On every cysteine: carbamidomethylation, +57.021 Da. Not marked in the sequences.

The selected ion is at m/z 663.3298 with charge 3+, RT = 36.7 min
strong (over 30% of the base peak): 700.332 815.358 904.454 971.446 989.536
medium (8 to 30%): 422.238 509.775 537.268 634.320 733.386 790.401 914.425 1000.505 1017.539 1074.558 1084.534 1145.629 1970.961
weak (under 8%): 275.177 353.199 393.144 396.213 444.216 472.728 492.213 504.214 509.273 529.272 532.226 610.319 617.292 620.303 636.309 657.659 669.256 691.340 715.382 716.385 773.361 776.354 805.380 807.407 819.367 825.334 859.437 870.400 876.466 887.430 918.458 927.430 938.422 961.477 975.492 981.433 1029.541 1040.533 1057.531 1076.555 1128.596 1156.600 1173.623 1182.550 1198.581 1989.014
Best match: IKDYNVGNIGVDYDFGAK
Assignment confidence: 0.99
Chemical formula: C90H134N22O29; Backbone bonds with an ion: 10 of 17; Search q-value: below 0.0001; Protein match: Iron complex outermembrane recepter protein (SAMN05444388_10372, A0A1M5KGD8); Order not shown by the fragments: I1-N5, F15-K18
Peak labels: 422.238 y4, 537.268 y5, 700.332 y6, 815.358 y7, 914.425 y8, 971.446 y9, 1084.534 y10, 1198.581 y11, 634.320 b5, 733.386 b6, 790.401 b7, 904.454 b8, 1017.539 b9, 509.273 b9++, 1074.558 b10, 1173.623 b11, 617.292 b5-NH3, 715.382 b6-H2O, 887.430 b8-NH3, 444.216 b8-NH3++, 1000.505 b9-NH3, 1057.531 b10-NH3, 529.272 b10-NH3++, 1156.600 b11-NH3, 989.536 a9, 1145.629 a11, 657.659 p-NH3+++, 393.144 int DYN, 492.213 int DYNV

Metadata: Taxonomy: Flavobacterium johnsoniae. The proteins underwent trypsin digestion. Acquisition instrument: timsTOF Pro.